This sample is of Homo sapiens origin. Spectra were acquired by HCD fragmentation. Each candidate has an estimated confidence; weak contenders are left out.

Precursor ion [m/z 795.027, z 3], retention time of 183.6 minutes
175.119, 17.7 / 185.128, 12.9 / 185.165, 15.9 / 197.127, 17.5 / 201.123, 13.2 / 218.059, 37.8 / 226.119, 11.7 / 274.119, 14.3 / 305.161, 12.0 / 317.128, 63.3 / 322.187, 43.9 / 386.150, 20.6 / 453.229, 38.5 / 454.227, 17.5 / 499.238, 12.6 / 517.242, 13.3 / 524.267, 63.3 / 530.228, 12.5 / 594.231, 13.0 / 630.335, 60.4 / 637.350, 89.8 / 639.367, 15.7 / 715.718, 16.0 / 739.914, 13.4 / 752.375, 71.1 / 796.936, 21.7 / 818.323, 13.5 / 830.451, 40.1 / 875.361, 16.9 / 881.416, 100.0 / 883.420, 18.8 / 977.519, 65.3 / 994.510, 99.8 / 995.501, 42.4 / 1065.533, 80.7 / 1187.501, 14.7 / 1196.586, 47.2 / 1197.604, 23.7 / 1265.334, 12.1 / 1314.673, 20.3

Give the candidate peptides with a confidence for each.
C(cam)GVSIGEDGPSQMALEDLAMFR [firm, 99%]

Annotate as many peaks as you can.
175.119	y1 +R
322.187	y2 +F
453.229	y3 +M
524.267	y4 +A
637.350	y5 +L
752.375	y6 +D
881.416	y7 +E
994.510	y8 +L
1065.533	y9 +A
1196.586	y10 +M
218.059	b2 +C(cam)G
317.128	b3 +V
517.242	b5 +SI
818.323	b8 +GED
875.361	b9 +G
1187.501	b12 +PSQ
305.161	y2-17
386.150	b4-18
499.238	b5-18
185.128	int(AL)
201.123	int(SI)

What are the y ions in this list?
y1, y2, y3, y4, y5, y6, y7, y8, y9 and y10.

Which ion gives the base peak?
Ion: y7. m/z: 881.416. Corresponds to the last 7 residues (EDLAMFR), charge 1+.

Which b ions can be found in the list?
b2, b3, b5, b8, b9 and b12.

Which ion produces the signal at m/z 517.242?
That's b5 at m/z 517.242, in other words the first 5 residues (CGVSI), charge 1+.